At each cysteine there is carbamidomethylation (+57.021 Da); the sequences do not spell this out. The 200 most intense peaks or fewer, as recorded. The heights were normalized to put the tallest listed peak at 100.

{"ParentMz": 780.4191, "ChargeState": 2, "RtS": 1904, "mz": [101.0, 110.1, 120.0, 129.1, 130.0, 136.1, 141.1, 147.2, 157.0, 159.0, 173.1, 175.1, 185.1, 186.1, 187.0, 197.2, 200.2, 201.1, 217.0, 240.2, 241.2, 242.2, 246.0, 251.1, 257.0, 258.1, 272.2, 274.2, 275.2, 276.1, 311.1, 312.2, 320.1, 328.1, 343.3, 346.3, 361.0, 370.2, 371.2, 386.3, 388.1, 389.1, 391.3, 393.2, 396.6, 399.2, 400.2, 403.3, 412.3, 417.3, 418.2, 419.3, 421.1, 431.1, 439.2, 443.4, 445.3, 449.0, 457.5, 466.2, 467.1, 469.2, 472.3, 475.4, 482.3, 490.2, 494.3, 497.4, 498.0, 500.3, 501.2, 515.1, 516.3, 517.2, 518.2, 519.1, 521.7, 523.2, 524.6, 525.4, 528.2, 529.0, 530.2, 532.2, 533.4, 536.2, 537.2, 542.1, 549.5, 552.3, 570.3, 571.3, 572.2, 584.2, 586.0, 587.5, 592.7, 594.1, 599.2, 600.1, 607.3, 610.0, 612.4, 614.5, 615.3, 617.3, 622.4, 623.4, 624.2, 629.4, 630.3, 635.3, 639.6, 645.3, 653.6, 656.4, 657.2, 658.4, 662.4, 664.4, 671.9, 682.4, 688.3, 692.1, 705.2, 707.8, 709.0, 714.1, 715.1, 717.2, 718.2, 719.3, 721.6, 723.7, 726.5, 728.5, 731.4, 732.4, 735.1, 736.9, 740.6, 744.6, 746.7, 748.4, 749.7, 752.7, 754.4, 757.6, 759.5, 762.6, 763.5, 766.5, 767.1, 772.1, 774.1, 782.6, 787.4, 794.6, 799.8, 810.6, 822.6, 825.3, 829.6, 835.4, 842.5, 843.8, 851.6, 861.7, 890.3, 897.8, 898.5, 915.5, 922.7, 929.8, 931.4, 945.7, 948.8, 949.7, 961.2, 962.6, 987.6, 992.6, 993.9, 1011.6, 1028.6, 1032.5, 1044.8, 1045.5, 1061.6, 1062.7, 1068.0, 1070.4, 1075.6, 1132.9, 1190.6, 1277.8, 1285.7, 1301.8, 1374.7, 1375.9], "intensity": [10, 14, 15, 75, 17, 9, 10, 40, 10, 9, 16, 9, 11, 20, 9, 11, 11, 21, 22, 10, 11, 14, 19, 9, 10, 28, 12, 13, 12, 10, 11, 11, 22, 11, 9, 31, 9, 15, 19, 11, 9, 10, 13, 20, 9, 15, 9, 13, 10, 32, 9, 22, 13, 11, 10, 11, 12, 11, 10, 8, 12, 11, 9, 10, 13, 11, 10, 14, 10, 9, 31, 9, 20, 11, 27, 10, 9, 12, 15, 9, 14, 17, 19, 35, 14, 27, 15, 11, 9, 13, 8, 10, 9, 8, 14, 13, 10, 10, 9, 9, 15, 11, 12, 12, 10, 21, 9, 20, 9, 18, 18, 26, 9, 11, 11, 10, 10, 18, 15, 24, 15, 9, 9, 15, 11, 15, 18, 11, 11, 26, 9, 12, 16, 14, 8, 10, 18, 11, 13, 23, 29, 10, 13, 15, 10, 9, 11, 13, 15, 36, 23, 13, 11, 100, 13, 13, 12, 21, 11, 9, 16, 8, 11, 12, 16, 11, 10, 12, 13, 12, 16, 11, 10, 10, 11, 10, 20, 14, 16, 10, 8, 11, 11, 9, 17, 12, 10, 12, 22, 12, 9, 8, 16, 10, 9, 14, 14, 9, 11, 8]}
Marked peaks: 147.2 -> y1 | 346.3 -> y3 | 417.3 -> y4 | 532.2 -> y5 | 645.3 -> y6 | 732.4 -> y7 | 1061.6 -> y10 | 1190.6 -> y11 | 242.2 -> b2 | 370.2 -> b3 | 612.4 -> b5 | 915.5 -> b8 | 1028.6 -> b9 | 1285.7 -> b12 | 129.1 -> y1-H2O | 482.3 -> b4-NH3 | 682.4 -> b6-NH3 | 101.0 -> a1 | 418.2 -> y4 isotope | 1062.7 -> y10 isotope
Peptide: KLQELSESLN[Deamidated]AAQK
Probability: 0.98
Molecular formula: C66H114N18O25
Mass error: +2.2 ppm
Backbone bonds with an ion: 11 of 13
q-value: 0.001
Protein match: Uncharacterized protein (TGME49_239300, S8GG84)
Position in protein: 390-403
Measured neutral mass: 1558.824 Da

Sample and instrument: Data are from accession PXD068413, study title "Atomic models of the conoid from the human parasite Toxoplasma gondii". The sample comes from Toxoplasma gondii. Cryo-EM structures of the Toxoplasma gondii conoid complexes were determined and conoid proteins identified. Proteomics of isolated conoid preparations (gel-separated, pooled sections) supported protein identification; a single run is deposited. Cleavage enzyme: trypsin. Spectra were acquired on Orbitrap Eclipse. MS2 resolution: low (0.5 m/z tolerance).